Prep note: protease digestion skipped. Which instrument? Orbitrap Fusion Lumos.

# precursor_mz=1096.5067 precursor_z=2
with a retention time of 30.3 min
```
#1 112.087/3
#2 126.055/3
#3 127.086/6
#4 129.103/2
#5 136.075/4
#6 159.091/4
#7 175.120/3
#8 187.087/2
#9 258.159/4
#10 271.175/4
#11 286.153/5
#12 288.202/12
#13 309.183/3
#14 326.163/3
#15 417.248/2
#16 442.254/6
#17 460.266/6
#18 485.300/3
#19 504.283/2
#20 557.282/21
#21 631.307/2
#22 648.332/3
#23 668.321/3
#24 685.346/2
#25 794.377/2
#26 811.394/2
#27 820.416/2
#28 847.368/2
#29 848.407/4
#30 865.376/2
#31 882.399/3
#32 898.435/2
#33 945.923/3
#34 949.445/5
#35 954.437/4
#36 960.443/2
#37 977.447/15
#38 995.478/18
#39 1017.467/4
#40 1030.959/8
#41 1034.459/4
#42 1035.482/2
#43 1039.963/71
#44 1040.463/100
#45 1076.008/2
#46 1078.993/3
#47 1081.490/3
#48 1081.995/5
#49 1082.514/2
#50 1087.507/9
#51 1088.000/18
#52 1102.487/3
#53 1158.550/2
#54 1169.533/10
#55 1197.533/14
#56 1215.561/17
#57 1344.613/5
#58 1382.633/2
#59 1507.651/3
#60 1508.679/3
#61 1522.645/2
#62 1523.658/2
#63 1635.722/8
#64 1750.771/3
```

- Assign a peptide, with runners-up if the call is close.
  VWRDGAYEGYPSYGSSERL
How sure: firm

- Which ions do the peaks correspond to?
  112.087 = imm(R-NH3), 136.075 = imm(Y), 159.091 = imm(W), 258.159 = a2, 271.175 = y2-NH3, 286.153 = b2, 288.202 = y2, 417.248 = y3, 442.254 = b3, 504.283 = y4, 557.282 = b4, 631.307 = y6-NH3, 648.332 = y6, 668.321 = b6-NH3, 685.346 = b6, 794.377 = y7-NH3, 811.394 = y7, 820.416 = a7, 848.407 = b7, 898.435 = y8, 977.447 = b8, 995.478 = y9, 1030.959 = b18++, 1034.459 = b9, 1087.507 = p-H2O++, 1088.000 = p-NH3++, 1158.550 = y10, 1169.533 = a10, 1197.533 = b10, 1215.561 = y11, 1344.613 = y12, 1507.651 = y13, 1635.722 = y15, 1750.771 = y16

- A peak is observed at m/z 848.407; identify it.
  The ion b7 gives the peak at m/z 848.407; it corresponds to the first 7 residues (VWRDGAY), charge 1+.

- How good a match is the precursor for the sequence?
  m/z calculated: 1096.5058. Resulting error: +0.8 ppm.